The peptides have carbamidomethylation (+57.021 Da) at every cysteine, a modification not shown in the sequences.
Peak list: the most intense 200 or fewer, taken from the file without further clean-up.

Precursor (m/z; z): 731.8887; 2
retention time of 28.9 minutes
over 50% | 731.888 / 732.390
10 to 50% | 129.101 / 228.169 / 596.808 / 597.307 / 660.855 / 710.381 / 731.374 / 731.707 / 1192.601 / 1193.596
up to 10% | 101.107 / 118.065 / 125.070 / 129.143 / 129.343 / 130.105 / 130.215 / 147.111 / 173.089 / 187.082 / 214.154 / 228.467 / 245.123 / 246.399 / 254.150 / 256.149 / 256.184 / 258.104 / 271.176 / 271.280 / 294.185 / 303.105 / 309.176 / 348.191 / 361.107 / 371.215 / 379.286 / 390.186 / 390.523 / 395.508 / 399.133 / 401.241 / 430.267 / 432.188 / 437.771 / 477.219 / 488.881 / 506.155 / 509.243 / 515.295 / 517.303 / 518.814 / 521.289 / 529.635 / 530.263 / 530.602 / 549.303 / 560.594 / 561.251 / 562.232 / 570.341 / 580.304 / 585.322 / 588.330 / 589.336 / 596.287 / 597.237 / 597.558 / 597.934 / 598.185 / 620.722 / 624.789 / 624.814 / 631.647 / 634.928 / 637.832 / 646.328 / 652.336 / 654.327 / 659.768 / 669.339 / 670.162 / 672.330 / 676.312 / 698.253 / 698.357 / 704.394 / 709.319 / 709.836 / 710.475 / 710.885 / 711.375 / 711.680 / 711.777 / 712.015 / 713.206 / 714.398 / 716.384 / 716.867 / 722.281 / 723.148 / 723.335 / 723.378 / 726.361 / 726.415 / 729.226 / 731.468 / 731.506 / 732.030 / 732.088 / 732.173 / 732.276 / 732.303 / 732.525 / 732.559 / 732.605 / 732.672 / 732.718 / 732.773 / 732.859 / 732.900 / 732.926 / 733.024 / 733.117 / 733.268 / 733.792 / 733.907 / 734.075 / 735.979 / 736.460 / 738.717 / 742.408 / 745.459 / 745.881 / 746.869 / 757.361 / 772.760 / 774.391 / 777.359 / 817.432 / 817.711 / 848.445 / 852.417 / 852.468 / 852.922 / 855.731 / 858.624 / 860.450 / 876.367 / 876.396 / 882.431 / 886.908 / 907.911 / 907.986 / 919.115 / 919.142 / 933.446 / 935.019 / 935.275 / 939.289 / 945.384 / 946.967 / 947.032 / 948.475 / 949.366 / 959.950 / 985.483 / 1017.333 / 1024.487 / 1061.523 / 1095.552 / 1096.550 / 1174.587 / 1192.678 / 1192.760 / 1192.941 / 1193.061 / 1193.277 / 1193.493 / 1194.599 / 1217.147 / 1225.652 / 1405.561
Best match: [Carbamyl]-VKPFMTGAAEQIK (leaning); VK[Carbamyl]PFMTGAAEQIK (doubtful)
Ions assigned (top candidate): 101.107 is imm K | 129.101 is y1-H2O+ | 130.105 is y1-H2O+ iso1 | 147.111 is y1+ | 254.150 is b2-NH3+ | 271.176 is b2+ | 515.295 is b4+ | 517.303 is y4+ | 588.330 is y5+ | 596.808 is y11++ | 646.328 is b5+ | 652.336 is y12-NH3++ | 660.855 is y12++ | 716.384 is y7+ | 723.378 is precursor-NH3++ | 731.888 is precursor++ | 817.432 is y8+ | 948.475 is y9+ | 1095.552 is y10+ | 1174.587 is y11-H2O+ | 1192.601 is y11+

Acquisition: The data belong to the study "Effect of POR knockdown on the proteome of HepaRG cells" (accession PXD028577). Source species: Homo sapiens. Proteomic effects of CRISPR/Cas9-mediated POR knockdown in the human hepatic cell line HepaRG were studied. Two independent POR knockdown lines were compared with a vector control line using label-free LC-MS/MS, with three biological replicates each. Experimental condition: strain: HepaRG; material: differentiated HepaRG cells. Protein cleavage by trypsin. The mass spectrometer used for acquisition was 6550 iFunnel Q-TOF LC/MS.